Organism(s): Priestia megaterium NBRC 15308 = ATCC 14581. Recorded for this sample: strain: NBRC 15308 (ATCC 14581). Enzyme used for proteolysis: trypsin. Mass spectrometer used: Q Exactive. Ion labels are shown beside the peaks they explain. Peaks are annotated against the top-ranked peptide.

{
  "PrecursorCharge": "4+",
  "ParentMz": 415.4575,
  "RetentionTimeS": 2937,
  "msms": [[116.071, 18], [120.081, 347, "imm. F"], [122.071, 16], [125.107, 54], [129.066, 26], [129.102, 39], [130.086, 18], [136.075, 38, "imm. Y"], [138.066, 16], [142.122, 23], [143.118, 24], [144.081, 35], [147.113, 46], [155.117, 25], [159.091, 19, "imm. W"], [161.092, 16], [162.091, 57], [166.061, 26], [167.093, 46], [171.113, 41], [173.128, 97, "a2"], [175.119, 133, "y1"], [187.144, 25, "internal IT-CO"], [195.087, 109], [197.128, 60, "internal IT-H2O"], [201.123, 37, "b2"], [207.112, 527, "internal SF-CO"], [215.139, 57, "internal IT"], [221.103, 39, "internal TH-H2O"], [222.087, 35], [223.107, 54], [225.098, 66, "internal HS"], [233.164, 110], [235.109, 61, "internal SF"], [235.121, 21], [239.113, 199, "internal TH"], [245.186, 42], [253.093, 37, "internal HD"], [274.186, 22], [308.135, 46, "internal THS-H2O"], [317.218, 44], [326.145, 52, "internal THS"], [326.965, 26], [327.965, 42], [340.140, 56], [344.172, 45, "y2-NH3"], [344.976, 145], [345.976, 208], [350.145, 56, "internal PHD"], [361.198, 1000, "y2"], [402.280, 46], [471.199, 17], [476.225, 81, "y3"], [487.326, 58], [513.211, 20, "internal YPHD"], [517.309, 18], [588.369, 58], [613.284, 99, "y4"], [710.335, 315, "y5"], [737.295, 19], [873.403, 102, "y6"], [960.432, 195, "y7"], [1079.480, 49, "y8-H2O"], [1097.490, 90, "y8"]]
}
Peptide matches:
- LSFITHSYPHDWR (high)
Modifications: none
Theoretical neutral mass: 1657.8001 Da
Precursor error: +0.5 ppm
Neutral mass: 1657.801 Da
Residues whose order the peaks leave open: L1-S2, F3-T5